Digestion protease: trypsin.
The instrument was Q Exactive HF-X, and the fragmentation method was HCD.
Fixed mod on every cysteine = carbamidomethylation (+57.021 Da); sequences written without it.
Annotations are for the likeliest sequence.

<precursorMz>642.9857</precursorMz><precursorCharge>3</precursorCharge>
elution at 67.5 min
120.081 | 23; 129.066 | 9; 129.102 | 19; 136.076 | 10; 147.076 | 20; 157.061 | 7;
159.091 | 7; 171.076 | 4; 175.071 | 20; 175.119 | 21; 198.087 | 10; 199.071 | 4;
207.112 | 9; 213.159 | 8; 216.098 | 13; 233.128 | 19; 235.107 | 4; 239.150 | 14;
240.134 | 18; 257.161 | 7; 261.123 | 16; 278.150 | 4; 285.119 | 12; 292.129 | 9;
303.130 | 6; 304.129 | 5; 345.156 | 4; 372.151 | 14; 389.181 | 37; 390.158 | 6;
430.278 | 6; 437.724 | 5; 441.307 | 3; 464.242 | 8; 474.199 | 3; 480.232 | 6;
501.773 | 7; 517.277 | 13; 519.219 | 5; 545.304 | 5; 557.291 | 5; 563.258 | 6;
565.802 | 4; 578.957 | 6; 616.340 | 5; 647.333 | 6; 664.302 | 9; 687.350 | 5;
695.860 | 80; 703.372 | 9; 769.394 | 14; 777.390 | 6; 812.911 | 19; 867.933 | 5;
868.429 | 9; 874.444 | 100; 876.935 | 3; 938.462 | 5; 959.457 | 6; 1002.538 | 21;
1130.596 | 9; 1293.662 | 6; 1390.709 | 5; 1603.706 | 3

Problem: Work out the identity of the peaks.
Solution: 874.444 -> y7, 695.860 -> y11++, 389.181 -> internal PYQ, 120.081 -> imm. F, 175.119 -> y1, 1002.538 -> y8, 147.076 -> a2, 175.071 -> b2, 812.911 -> y13++, 233.128 -> internal PY-CO, 261.123 -> internal PY, 769.394 -> y12++, 372.151 -> b4-H2O, 517.277 -> internal PYQK, 216.098 -> internal SQ, 285.119 -> b3-H2O, 136.076 -> imm. Y, 198.087 -> internal SQ-H2O, 868.429 -> y14-NH3++, 292.129 -> internal YQ, 1130.596 -> y9, 664.302 -> y5, 207.112 -> internal SF-CO, 157.061 -> b2-H2O, 501.773 -> y8++, 257.161 -> internal QK, 647.333 -> y10++, 390.158 -> b4, 563.258 -> y4, 303.130 -> b3, 1293.662 -> y10, 777.390 -> y6, 687.350 -> y11-NH3++, 519.219 -> b5-H2O, 437.724 -> y7++, 867.933 -> y14-H2O++, 1390.709 -> y11, 557.291 -> y9-NH3++, 235.107 -> internal SF, 565.802 -> y9++, 876.935 -> y14++

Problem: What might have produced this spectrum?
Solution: {"SSQSFPYQKPLTCLDR": "99%"}

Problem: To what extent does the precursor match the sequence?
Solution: Error +2.4 ppm vs. calculated m/z 642.9841.